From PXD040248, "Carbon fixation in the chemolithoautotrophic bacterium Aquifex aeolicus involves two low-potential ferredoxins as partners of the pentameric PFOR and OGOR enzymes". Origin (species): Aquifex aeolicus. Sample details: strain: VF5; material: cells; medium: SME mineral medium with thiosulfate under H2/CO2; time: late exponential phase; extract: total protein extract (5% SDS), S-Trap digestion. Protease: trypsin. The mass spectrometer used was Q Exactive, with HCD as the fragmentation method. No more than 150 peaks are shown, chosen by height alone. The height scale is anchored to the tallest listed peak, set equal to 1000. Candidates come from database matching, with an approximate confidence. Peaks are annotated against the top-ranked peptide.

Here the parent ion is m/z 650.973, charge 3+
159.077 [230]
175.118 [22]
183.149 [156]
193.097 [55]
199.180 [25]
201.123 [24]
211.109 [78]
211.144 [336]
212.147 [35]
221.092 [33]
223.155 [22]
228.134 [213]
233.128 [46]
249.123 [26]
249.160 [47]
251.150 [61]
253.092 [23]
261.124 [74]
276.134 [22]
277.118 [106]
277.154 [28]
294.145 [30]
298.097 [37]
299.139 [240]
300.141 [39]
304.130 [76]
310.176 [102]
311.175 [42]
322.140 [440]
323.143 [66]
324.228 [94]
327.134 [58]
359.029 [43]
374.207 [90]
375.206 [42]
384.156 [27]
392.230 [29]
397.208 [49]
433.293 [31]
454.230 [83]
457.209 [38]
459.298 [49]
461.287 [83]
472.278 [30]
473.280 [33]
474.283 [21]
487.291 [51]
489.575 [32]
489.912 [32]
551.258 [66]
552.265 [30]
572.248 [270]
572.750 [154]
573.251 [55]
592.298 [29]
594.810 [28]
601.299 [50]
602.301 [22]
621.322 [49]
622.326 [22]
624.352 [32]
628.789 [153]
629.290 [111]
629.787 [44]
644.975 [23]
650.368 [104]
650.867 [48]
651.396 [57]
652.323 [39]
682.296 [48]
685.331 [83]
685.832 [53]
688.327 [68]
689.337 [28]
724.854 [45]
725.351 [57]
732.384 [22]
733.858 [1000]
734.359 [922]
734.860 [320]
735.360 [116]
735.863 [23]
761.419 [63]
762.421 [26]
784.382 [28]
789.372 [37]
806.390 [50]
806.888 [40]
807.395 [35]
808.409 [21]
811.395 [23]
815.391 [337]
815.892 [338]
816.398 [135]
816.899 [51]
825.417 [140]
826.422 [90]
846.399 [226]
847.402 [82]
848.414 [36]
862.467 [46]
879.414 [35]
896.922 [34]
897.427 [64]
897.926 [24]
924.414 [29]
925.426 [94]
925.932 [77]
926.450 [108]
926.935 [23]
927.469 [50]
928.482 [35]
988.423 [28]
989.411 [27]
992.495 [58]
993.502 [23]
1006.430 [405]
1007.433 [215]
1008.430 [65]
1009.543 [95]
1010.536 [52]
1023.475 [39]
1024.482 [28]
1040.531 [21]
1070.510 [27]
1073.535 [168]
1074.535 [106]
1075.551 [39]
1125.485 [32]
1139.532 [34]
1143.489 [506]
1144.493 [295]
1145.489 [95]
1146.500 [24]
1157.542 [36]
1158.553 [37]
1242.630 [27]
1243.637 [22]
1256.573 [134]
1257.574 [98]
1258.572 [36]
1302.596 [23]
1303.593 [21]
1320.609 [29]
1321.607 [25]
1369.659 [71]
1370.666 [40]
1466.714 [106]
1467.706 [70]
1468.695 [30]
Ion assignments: 310.176 [y(2)]; 397.208 [y(3)]; 454.230 [y(4)]; 601.299 [y(5)]; 688.327 [y(6)]; 789.372 [y(7)]; 846.399 [y(8)]; 1006.430 [y(9)]; 1143.489 [y(10)]; 572.248 [y(10)^2]; 1256.573 [y(11)]; 628.789 [y(11)^2]; 1369.659 [y(12)]; 685.331 [y(12)^2]; 1466.714 [y(13)]; 733.858 [y(13)^2]; 815.391 [y(14)^2]; 896.922 [y(15)^2]; 925.426 [y(16)^2]; 159.077 [b(2)]; 322.140 [b(3)]; 988.423 [y(9)-H2O]; 989.411 [y(9)-NH3]; 1125.485 [y(10)-H2O]; 724.854 [y(13)-H2O^2]; 725.351 [y(13)-NH3^2]; 806.390 [y(14)-H2O^2]; 304.130 [b(3)-H2O]; 927.469 [b(8)-H2O]; 294.145 [a(3)]; 644.975 [precursor-H2O^3]; 183.149 [internal PL-CO]; 193.097 [internal GY-CO]; 211.144 [internal PL]; 221.092 [internal GY]; 223.155 [internal IH-CO]; 233.128 [internal YP-CO]; 251.150 [internal IH]; 261.124 [internal YP]; 298.097 [internal HC[+57.0215]]; 299.139 [internal YY-CO]; 324.228 [internal PLI]; 327.134 [internal YY]; 374.207 [internal YPL]; 384.156 [internal GYY]; 461.287 [internal PLIH]; 487.291 [internal YPLI]; 621.322 [internal PLIHC[+57.0215]]; 212.147 [internal PL isotope]; 300.141 [internal YY-CO isotope]; 323.143 [b(3) isotope]; 572.750 [y(10)^2 isotope]; 573.251 [y(10)^2 2nd isotope]; 602.301 [y(5) isotope]; 622.326 [internal PLIHC[+57.0215] isotope]; 629.290 [y(11)^2 isotope]; 629.787 [y(11)^2 2nd isotope]; 685.832 [y(12)^2 isotope]; 734.359 [y(13)^2 isotope]; 734.860 [y(13)^2 2nd isotope]; 735.360 [y(13)^2 3rd isotope]; 806.888 [y(14)-H2O^2 isotope]; 807.395 [y(14)-H2O^2 2nd isotope]; 815.892 [y(14)^2 isotope]; 816.398 [y(14)^2 2nd isotope]; 816.899 [y(14)^2 3rd isotope]; 847.402 [y(8) isotope]; 897.427 [y(15)^2 isotope]; 897.926 [y(15)^2 2nd isotope]; 925.932 [y(16)^2 isotope]; 1007.433 [y(9) isotope]; 1008.430 [y(9) 2nd isotope]; 1144.493 [y(10) isotope]; 1145.489 [y(10) 2nd isotope]; 1146.500 [y(10) 3rd isotope]; 1257.574 [y(11) isotope]; 1258.572 [y(11) 2nd isotope]; 1370.666 [y(12) isotope]; 1467.706 [y(13) isotope]
Ranking:
1) TGYYPLIHC[+57.0215]GTSFGSYK, 0.99
Chemical formula: C90H127N21O26S | Monoisotopic mass: 1949.8982 Da | Share of listed intensity explained: 76% | Cleavages seen: 15 of 16 | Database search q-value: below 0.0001 | Source protein: Heterodisulfide reductase subunit B (aq_392, O66713) | Protein positions: 141-157